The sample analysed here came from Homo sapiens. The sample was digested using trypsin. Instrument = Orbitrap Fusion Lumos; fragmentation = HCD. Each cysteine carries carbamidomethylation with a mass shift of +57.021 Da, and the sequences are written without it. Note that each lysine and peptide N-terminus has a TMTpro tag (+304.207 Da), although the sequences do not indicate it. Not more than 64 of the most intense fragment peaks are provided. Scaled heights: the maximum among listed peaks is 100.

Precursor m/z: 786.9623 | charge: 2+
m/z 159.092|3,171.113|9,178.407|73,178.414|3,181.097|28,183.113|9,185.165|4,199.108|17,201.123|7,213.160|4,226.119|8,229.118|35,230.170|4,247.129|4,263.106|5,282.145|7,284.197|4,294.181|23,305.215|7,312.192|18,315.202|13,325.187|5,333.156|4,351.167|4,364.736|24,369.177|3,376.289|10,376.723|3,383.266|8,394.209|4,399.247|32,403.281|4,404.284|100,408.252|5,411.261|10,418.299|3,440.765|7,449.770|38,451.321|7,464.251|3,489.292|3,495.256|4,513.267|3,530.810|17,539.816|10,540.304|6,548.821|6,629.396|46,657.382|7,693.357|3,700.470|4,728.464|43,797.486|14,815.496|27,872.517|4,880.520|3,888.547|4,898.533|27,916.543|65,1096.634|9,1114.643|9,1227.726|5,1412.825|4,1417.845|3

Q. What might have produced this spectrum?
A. VPQVSTPTLVEV (0.99)

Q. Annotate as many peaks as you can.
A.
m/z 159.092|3 [?],171.113|9 [TP-CO internal],178.407|73 [?],178.414|3 [?],181.097|28 [TP-H2O internal],183.113|9 [?],185.165|4 [LV-CO internal],199.108|17 [TP internal],201.123|7 [?],213.160|4 [LV internal],226.119|8 [PQ internal],229.118|35 [y_2-H2O],230.170|4 [?],247.129|4 [y_2],263.106|5 [?],282.145|7 [?],284.197|4 [?],294.181|23 [PTL-H2O internal],305.215|7 [intact tag],312.192|18 [PTL internal],315.202|13 [?],325.187|5 [PQV internal],333.156|4 [?],351.167|4 [?],364.736|24 [?],369.177|3 [?],376.289|10 [a_1],376.723|3 [?],383.266|8 [?],394.209|4 [?],399.247|32 [?],403.281|4 [?],404.284|100 [b_1],408.252|5 [?],411.261|10 [PTLV internal],418.299|3 [?],440.765|7 [?],449.770|38 [?],451.321|7 [?],464.251|3 [?],489.292|3 [?],495.256|4 [?],513.267|3 [PQVST internal],530.810|17 [?],539.816|10 [?],540.304|6 [PTLVE internal],548.821|6 [?],629.396|46 [b_3],657.382|7 [y_6],693.357|3 [?],700.470|4 [a_4],728.464|43 [b_4],797.486|14 [b_5-H2O],815.496|27 [b_5],872.517|4 [?],880.520|3 [?],888.547|4 [a_6],898.533|27 [b_6-H2O],916.543|65 [b_6],1096.634|9 [b_8-H2O],1114.643|9 [b_8],1227.726|5 [b_9],1412.825|4 [?],1417.845|3 [?]

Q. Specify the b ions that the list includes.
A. b1, b3, b4, b5, b6, b8 and b9.